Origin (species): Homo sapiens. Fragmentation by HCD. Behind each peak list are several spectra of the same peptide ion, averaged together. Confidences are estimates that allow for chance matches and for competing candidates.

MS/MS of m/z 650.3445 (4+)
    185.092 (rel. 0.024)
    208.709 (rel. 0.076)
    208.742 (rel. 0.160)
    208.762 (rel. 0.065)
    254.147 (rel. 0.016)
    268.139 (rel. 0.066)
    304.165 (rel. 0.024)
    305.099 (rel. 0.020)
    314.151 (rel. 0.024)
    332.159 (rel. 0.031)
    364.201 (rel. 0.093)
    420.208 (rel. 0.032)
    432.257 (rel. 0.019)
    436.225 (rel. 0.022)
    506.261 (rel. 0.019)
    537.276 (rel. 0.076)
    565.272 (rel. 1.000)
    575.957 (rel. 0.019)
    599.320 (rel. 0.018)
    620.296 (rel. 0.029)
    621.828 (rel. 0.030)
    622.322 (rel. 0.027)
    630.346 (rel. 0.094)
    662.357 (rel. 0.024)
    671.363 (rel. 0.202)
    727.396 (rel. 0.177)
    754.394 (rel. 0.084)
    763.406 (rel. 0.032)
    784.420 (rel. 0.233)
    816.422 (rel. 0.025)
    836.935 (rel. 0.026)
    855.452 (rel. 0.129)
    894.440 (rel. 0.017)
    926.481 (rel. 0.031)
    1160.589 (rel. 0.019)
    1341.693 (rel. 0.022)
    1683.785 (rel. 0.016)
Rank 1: FTKENPVKGSPGVPSFAAGPPISEGK - confident
Chemical formula: C118H184N30O36
Calculated monoisotopic mass: 2597.3490 Da
Intensity explained: 50%
Backbone bonds with an ion: 13 of 25
From protein: Corneodesmosin (CDSN, Q15517)
Protein positions: 324-349
Residues the ladder does not order: F1-E4, P6-V7, K8-G12, P21-I22, S23-K26
Peak assignments:
185.09	SP internal
254.15	PGV internal
314.15	PSF-H2O internal
332.16	PSF internal
364.20	y7++
420.21	y4
506.26	b4
537.28	y11++
620.30	b5
621.83	b12++
622.32	b12++ M+1
630.35	y6
662.36	b13-H2O++
671.36	b13++
727.40	y7
754.39	b15-H2O++
763.41	b15++
784.42	y8
816.42	b7
836.94	b16++
855.45	y9
926.48	y10
1160.59	y12
1341.69	b13